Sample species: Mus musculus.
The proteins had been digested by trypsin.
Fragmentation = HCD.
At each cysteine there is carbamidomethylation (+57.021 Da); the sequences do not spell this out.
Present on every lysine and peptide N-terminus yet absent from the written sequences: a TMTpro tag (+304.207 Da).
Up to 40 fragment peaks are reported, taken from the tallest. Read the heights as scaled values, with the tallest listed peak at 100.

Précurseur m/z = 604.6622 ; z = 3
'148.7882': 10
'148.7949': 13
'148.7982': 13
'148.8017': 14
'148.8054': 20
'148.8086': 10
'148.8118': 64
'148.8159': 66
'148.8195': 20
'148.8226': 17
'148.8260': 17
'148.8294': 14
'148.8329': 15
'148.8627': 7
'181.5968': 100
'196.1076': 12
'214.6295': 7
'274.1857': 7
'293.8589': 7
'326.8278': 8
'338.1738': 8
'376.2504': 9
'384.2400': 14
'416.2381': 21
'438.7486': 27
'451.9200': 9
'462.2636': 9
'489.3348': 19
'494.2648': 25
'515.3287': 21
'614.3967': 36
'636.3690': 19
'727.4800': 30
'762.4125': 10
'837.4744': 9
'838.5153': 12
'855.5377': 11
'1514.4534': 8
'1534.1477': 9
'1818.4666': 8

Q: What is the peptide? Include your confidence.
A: ALM(ox)GS(ph)PQLVAAVVR (0.99)

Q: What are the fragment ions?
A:
  274.1857 y2
  515.3287 y5
  614.3967 y6
  727.4800 y7
  855.5377 y8
  376.2504 b1
  489.3348 b2
  636.3690 b3
  838.5153 y8-NH3
  762.4125 b5-H3PO4